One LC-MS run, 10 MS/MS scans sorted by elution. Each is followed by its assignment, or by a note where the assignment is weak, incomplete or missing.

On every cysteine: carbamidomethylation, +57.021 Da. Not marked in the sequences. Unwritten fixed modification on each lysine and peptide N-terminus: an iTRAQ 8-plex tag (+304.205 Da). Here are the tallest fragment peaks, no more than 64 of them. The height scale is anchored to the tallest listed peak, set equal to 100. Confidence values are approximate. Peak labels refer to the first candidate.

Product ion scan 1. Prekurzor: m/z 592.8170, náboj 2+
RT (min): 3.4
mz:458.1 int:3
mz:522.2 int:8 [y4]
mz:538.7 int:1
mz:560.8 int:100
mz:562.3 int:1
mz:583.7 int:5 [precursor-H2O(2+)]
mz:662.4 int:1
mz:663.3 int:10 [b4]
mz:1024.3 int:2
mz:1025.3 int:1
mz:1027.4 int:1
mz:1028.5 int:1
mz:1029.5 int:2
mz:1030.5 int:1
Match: TAADTVM[Oxidation]R, probability 60%; anything else, probability 40%
Neutral mass: 1183.619 Da

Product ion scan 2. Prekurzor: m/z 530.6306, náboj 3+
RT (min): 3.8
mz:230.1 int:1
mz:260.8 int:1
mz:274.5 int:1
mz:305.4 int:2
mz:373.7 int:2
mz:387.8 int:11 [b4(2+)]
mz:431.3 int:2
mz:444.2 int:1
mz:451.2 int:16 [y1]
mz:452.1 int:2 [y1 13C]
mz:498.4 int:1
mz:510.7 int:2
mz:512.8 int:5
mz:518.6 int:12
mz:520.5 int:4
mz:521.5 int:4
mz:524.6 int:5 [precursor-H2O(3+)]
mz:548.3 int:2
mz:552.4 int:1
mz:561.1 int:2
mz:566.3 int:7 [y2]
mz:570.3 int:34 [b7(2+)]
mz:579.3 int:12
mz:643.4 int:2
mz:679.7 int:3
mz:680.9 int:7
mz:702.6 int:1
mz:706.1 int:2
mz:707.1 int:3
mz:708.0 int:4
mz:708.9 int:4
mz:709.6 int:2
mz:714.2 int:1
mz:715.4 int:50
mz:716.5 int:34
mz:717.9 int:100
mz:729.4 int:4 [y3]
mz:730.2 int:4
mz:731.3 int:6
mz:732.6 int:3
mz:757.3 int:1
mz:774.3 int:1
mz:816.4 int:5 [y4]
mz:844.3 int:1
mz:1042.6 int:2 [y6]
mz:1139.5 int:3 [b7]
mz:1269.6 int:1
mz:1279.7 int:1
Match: RSPESYDK, probability 99%
Mods: only the fixed ones
Formula: C55[13C]14H112N18[15N]2O22
Precursor mass error: +1.8 ppm
Share of listed intensity explained: 24%
Protein: Mitochondrial import receptor subunit TOM70 (TOM70, P07213)
Neutral mass: 1588.870 Da

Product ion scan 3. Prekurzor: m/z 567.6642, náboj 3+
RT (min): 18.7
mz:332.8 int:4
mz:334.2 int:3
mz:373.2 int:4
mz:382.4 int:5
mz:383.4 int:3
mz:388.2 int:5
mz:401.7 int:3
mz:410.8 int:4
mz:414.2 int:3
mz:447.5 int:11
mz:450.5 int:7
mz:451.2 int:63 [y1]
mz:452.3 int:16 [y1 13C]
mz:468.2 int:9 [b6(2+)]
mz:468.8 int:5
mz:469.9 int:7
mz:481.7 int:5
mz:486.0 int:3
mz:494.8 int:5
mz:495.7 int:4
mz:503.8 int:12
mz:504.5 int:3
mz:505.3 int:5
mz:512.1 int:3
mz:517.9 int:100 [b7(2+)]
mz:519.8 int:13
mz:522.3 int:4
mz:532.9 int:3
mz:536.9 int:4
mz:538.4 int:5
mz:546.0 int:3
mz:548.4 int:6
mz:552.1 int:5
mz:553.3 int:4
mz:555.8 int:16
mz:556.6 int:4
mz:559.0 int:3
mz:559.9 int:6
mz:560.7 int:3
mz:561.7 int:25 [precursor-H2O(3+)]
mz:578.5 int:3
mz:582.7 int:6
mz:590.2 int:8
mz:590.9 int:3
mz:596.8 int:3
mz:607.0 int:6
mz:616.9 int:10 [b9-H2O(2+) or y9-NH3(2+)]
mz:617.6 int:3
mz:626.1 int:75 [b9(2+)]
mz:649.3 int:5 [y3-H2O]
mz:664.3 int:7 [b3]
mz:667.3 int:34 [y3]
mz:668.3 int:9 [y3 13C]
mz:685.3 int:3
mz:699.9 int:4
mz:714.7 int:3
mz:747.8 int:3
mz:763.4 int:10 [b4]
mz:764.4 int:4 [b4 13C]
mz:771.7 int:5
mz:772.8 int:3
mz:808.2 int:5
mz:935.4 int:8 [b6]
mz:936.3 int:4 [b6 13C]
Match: M[Oxidation]VLVGDVTDK, probability 99%
Mods: oxidation on M1
Formula: C60[13C]14H129N17[15N]2O23S
Precursor mass error: +4.0 ppm
Share of listed intensity explained: 61%
Protein: Ribose-phosphate pyrophosphokinase 3 (PRS3, P38689)
Neutral mass: 1699.971 Da

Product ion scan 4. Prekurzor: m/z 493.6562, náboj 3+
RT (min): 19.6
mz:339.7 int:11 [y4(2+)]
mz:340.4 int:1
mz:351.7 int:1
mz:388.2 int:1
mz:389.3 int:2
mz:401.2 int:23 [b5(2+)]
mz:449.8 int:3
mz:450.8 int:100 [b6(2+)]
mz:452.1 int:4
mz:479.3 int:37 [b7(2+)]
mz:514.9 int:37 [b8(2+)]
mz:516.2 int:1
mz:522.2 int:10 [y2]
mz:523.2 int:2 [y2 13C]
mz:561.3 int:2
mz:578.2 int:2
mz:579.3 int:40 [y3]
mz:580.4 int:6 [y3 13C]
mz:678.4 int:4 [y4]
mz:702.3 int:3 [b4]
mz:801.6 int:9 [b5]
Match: LVGQVVGAK, probability 99%
Mods: only the fixed ones
Formula: C53[13C]14H119N17[15N]2O17
Precursor mass error: +1.8 ppm
Share of listed intensity explained: 94%
Protein: Eukaryotic translation initiation factor 2 subunit gamma (GCD11, P32481)
Neutral mass: 1477.947 Da

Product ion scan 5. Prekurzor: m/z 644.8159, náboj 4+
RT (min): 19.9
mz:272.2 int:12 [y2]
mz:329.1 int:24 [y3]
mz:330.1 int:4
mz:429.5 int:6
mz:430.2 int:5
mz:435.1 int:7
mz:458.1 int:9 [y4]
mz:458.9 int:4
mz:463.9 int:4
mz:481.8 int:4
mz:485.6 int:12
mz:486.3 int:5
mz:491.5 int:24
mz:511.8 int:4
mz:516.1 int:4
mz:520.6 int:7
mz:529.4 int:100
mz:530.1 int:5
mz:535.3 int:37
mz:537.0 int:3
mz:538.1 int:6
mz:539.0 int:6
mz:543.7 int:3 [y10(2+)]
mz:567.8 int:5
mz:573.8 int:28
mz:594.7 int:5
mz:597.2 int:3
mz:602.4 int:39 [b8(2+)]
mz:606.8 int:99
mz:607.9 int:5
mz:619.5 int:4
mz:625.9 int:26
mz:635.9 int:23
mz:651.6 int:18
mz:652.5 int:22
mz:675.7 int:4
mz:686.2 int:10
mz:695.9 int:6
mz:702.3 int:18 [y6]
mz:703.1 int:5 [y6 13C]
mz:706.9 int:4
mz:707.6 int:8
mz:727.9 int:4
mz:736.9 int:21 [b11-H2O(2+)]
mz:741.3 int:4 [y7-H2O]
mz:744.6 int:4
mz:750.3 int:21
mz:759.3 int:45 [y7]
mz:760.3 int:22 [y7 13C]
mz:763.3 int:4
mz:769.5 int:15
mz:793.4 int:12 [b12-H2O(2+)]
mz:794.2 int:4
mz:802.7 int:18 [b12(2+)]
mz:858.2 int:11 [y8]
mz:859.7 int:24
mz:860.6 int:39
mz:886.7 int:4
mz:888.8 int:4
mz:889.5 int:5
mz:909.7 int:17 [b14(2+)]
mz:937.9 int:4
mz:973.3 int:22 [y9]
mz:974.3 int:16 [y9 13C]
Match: HPDADSLYVSTIDVGDEEGPR, probability 99%
Mods: only the fixed ones
Formula: C103[13C]7H170N29[15N]O41
Precursor mass error: -0.0 ppm
Share of listed intensity explained: 32%
Protein: tRNA-aminoacylation cofactor ARC1 (ARC1, P46672)
Neutral mass: 2575.234 Da

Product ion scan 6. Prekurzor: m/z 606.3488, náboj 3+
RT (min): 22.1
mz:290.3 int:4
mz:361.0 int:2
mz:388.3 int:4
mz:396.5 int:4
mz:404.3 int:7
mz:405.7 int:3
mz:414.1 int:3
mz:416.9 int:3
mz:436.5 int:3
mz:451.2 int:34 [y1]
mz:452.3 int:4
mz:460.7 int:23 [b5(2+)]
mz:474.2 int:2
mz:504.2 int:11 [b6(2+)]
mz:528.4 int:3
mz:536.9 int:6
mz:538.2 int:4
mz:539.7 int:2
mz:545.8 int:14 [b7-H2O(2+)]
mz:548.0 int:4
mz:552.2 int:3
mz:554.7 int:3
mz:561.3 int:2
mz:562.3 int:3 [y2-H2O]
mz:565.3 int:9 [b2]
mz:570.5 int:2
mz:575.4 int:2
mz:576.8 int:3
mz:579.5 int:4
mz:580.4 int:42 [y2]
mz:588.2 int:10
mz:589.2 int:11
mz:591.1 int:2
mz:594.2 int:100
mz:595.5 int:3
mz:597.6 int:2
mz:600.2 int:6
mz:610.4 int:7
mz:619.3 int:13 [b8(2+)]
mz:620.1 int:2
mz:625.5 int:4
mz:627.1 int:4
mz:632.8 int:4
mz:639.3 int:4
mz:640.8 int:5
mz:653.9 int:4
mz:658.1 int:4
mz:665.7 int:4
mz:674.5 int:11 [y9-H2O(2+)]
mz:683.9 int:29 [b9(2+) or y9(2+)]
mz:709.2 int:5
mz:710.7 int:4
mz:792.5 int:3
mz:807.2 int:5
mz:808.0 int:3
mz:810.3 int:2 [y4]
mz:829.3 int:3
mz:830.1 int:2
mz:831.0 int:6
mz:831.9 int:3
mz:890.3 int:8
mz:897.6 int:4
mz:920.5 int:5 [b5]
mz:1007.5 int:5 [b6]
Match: FINQLSTEEK, probability 99%
Mods: only the fixed ones
Formula: C67[13C]14H133N19[15N]2O25
Precursor mass error: +3.0 ppm
Share of listed intensity explained: 40%
Protein: Protein TMA108 (TMA108, P40462)
Neutral mass: 1816.025 Da

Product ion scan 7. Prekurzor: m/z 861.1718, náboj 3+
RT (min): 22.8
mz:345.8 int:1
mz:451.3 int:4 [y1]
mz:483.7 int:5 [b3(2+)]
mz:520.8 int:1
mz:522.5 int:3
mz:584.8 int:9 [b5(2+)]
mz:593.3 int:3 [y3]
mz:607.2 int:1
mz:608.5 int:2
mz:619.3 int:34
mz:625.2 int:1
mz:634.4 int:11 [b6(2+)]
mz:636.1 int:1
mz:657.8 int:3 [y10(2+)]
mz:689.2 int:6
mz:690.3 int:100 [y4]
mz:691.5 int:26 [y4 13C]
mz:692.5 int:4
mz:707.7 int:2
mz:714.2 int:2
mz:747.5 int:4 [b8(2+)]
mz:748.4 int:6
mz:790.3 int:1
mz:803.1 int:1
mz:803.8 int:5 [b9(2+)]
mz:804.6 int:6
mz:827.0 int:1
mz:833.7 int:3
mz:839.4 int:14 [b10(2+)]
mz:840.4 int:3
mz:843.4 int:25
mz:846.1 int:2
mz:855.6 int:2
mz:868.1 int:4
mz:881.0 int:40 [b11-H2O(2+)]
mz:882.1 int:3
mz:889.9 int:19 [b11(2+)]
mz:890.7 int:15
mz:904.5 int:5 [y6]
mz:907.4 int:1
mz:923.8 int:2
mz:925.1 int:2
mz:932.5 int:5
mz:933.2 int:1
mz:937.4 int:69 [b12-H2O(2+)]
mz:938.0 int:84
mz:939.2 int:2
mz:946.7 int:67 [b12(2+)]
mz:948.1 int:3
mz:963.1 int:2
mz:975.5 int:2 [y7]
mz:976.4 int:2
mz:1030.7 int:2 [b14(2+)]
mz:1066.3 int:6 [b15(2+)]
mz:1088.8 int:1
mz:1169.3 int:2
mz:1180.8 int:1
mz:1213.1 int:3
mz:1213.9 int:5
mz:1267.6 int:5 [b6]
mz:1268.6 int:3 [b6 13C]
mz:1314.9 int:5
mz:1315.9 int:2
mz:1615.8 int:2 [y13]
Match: KNDSDVPELATIPAAK, probability 99%
Mods: only the fixed ones
Formula: C93[13C]21H193N28[15N]3O35
Precursor mass error: +1.7 ppm
Share of listed intensity explained: 61%
Protein: Homocitrate synthase, cytosolic isozyme (LYS20, P48570)
Neutral mass: 2580.494 Da

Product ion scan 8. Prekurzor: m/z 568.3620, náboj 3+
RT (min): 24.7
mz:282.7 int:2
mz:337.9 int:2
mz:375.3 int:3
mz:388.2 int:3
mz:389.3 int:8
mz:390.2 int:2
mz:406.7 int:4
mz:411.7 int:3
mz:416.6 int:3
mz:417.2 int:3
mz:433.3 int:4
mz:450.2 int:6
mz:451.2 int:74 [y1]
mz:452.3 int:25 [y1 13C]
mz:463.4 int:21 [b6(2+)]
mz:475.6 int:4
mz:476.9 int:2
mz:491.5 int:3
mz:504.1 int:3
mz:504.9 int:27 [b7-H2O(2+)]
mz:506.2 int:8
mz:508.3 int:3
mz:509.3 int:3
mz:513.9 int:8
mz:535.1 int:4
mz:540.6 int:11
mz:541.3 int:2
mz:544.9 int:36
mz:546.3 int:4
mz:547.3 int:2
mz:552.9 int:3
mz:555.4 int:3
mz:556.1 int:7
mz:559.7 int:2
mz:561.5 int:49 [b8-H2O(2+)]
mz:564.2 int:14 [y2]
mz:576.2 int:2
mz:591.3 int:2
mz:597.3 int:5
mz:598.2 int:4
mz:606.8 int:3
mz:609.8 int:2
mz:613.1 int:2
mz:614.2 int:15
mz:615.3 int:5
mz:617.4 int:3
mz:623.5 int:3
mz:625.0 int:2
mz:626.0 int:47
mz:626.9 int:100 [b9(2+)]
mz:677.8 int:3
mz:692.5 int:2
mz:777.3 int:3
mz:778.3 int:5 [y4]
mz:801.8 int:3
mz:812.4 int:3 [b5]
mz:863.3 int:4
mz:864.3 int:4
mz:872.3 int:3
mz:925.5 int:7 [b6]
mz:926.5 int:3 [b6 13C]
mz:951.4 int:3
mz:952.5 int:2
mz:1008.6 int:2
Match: QPPQGLTILK, probability 90%
Mods: only the fixed ones
Formula: C64[13C]14H135N19[15N]2O20
Precursor mass error: +2.3 ppm
Share of listed intensity explained: 55%
Protein: Folylpolyglutamate synthase (MET7, Q08645)
Neutral mass: 1702.064 Da

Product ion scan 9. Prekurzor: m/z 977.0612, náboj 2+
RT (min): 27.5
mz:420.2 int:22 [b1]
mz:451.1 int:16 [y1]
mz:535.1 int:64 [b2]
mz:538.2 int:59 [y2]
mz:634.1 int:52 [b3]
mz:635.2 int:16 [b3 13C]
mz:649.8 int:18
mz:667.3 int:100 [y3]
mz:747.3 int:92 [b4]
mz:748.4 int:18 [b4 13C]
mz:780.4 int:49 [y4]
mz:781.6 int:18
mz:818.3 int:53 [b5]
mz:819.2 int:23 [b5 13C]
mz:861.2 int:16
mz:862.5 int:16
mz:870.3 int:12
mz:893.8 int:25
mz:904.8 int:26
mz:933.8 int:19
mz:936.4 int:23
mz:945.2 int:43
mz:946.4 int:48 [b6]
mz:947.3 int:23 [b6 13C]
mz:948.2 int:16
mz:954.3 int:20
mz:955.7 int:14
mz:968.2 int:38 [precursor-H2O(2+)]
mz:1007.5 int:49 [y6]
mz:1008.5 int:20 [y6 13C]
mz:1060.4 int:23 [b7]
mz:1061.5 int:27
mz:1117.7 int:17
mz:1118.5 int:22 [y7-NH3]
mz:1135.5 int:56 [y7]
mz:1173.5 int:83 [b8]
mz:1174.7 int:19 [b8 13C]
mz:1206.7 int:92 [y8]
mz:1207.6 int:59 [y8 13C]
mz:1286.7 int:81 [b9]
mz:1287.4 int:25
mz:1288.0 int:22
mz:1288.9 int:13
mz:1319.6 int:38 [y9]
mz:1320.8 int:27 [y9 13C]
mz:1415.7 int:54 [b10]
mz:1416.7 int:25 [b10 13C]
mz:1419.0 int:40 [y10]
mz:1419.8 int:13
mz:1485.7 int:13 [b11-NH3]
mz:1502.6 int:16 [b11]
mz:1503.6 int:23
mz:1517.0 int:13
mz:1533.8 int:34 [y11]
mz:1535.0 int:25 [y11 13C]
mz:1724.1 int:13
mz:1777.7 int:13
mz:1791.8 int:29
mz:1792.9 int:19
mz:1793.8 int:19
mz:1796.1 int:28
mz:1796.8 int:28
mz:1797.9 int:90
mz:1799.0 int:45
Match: DDVIAQNLIESK, probability 99%
Mods: only the fixed ones
Formula: C71[13C]14H145N21[15N]2O28
Precursor mass error: +2.0 ppm
Share of listed intensity explained: 67%
Protein: Coatomer subunit gamma (SEC21, P32074)
Neutral mass: 1952.108 Da

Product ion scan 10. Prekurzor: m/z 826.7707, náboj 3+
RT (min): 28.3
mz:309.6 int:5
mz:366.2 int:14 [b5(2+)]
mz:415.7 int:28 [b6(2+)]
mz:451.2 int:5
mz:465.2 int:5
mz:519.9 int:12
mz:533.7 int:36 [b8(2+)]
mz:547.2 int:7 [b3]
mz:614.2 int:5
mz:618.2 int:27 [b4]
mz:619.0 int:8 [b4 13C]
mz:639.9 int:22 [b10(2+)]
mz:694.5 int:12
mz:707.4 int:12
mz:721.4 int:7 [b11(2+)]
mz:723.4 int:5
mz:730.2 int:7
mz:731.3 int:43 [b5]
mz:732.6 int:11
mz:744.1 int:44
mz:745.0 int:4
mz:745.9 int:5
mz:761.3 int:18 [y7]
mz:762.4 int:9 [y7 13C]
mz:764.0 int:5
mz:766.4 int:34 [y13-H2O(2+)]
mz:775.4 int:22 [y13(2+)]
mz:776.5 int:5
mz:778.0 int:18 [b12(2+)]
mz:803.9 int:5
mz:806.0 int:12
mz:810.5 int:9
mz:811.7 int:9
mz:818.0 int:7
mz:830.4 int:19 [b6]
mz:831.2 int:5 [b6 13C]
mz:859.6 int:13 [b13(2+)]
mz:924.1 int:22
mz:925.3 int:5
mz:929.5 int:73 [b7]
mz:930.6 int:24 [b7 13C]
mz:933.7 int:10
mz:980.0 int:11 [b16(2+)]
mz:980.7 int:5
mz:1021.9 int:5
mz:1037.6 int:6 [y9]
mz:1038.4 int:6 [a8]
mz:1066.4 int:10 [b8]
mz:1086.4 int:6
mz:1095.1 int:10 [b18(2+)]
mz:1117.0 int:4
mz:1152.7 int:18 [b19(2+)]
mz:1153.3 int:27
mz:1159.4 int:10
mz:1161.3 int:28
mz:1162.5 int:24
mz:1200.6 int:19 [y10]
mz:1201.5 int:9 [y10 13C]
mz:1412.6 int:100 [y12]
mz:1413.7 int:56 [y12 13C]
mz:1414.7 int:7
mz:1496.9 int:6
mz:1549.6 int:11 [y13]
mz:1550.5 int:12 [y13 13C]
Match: GGQAIVVHPDYLYGAITEDR, probability 99%
Mods: only the fixed ones
Formula: C104[13C]7H172N29[15N]O34
Precursor mass error: +1.8 ppm
Share of listed intensity explained: 67%
Protein: Fatty acid synthase subunit alpha (FAS2, P19097)
Neutral mass: 2477.290 Da

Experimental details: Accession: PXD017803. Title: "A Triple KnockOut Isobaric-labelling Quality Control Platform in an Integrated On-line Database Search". Organism: Saccharomyces cerevisiae. The study presents a quality control platform for isobaric-tag (TMTpro) quantification built on a Triple Knock-Out yeast digest standard, in which knockout channels reveal ratio compression from ion interference. Labelled standard digests are acquired with different acquisition methods to compare interference and instrument performance. Proteolytic enzyme: trypsin. These are CID spectra. Expect fragment mass errors of up to 0.5 m/z.